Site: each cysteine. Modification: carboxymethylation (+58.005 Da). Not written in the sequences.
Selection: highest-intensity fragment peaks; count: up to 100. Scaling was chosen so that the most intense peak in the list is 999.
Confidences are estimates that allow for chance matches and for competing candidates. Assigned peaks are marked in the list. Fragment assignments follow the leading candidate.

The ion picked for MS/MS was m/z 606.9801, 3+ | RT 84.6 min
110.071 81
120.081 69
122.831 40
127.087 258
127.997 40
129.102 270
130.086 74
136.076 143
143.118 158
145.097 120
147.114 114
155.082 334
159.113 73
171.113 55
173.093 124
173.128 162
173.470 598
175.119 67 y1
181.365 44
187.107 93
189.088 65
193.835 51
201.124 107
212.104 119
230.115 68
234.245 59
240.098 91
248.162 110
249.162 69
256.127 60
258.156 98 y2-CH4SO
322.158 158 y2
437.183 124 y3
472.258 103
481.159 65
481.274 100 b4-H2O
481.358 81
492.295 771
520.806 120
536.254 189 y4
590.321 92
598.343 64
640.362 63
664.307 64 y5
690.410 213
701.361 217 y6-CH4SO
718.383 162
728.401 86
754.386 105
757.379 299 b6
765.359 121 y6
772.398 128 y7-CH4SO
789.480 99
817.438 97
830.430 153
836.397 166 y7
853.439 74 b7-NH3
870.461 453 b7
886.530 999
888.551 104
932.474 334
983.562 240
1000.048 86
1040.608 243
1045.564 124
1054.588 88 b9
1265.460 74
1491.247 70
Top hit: KLQEEELLATQVDM[Oxidation]R - 99%
Mods: oxidation on M14
Formula: C76H131N21O28S
Explained intensity: 22%
Neutral mass: 1817.918 Da
Order taken from the database: K1-E6

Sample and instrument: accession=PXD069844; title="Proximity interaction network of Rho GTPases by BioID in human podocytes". Organism(s): Homo sapiens. The protease here was trypsin. Run on Orbitrap Fusion.